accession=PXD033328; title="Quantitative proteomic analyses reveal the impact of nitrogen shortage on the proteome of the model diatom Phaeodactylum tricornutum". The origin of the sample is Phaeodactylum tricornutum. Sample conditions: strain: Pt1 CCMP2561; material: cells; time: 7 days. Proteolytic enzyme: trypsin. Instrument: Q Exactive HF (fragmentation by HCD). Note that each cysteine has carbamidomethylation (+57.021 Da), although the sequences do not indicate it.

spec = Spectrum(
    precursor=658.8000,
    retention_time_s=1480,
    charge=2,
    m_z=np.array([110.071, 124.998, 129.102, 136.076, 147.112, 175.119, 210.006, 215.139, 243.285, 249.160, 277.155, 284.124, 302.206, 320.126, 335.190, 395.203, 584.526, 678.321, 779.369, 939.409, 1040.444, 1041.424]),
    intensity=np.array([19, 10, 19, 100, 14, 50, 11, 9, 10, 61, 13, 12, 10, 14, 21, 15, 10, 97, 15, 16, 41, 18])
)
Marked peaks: y1 175.119, y3 395.203, y6 678.321, y7 779.369, y8 939.409, y9 1040.444, b2 277.155, a2 249.160, int(PGE) 284.124, imm(Y) 136.076
Suggested sequence: LYTCTPGEYGR
Estimated confidence: confident
PTMs: only the fixed ones | Monoisotopic mass: 1315.5867 Da | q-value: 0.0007 | Protein match: Tryptophan synthase beta chain-like PALP domain-containing protein (PHATRDRAFT_3183, B7GAJ9) | Location: 100-110 | Protein's organism: Phaeodactylum tricornutum | Precursor neutral mass: 1315.585 Da | Residues the ladder does not order: L1-Y2, P6-E8, Y9-G10